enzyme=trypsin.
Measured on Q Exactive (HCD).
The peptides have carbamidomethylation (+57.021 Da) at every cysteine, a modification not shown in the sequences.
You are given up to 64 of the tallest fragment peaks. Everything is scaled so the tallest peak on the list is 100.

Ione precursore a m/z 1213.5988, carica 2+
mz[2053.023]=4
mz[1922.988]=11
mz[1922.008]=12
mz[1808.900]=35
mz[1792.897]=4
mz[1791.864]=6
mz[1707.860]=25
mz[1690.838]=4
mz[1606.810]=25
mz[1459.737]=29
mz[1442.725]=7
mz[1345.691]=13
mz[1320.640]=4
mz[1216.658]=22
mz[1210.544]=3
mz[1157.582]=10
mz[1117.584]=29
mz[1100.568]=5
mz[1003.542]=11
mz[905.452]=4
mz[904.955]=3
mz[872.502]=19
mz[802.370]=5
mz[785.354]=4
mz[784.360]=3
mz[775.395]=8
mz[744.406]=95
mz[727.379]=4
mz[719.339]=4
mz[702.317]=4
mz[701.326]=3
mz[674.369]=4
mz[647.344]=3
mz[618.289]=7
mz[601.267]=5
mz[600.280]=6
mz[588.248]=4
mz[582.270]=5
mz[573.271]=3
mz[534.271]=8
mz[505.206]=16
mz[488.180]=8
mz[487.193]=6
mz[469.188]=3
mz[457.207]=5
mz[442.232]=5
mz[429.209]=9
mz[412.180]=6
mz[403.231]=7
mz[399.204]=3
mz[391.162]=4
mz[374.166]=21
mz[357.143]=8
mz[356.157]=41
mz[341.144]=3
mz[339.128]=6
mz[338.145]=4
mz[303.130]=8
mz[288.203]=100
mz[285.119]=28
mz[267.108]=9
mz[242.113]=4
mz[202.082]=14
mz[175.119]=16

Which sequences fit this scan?
NSTAMLTTFNEVNMKPIMDLR (0.99)

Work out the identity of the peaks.
175.12: y1+
202.08: b2+
285.12: b3-H2O+
288.20: y2+
303.13: b3+
356.16: b4-H2O+
357.14: b4-NH3+
374.17: b4+
391.16: internal-FNE
403.23: y3+
457.21: internal-NEVN
487.19: b5-H2O+
488.18: b5-NH3+
505.21: b5+
534.27: y4+
600.28: b6-H2O+
601.27: b6-NH3+
618.29: b6+
701.33: b7-H2O+
702.32: b7-NH3+
719.34: b7+
727.38: y6-NH3+
744.41: y6+
802.37: b8-H2O+
872.50: y7+
904.96: y15++
905.45: y15++ isotope
1003.54: y8+
1100.57: y9-NH3+
1117.58: y9+
1210.54: b11+
1216.66: y10+
1345.69: y11+
1459.74: y12+
1606.81: y13+
1690.84: y14-NH3+
1707.86: y14+
1791.86: y15-NH3+
1808.90: y15+
2053.02: y17+

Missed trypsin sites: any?
None.

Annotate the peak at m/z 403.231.
m/z 403.231 is labelled y3+, which refers to the last 3 residues (DLR), charge 1+.

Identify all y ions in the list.
y1, y2, y3, y4, y6, y7, y8, y9, y10, y11, y12, y13, y14, y15 and y17.